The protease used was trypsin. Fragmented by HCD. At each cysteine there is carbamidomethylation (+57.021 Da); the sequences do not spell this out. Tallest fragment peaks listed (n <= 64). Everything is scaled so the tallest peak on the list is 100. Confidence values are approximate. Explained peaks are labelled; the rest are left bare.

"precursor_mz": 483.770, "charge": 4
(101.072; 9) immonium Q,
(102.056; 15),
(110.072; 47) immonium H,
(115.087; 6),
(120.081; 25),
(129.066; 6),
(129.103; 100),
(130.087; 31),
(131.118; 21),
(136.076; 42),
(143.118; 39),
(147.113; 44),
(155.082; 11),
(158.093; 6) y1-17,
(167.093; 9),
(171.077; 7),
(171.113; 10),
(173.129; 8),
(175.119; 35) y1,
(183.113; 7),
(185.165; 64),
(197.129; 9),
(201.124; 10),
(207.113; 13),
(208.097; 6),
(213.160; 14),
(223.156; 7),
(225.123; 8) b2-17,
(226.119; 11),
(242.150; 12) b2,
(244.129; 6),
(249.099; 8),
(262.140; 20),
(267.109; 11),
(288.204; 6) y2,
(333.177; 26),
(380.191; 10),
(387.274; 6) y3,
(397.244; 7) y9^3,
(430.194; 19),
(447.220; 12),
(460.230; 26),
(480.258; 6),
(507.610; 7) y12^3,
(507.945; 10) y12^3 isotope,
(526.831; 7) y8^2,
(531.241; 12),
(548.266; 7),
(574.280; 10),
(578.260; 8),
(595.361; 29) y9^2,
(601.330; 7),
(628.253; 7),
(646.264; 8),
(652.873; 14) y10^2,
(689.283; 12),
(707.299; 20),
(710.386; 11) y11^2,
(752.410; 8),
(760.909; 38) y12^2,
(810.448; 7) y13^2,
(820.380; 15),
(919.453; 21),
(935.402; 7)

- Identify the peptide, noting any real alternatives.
    LQAVTDDHIRMHKVLR [confident]

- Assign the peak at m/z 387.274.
  The peak at m/z 387.274 is the ion y3, which here means the last 3 residues (VLR), charge 1+.

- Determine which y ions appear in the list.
  y1, y2, y3, y8, y9, y10, y11, y12 and y13.

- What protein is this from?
  Flavin reductase (NADPH) (BLVRB, P30043), residues 125 to 140.

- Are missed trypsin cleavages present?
  Number missed: 2, directly after R10 and K13.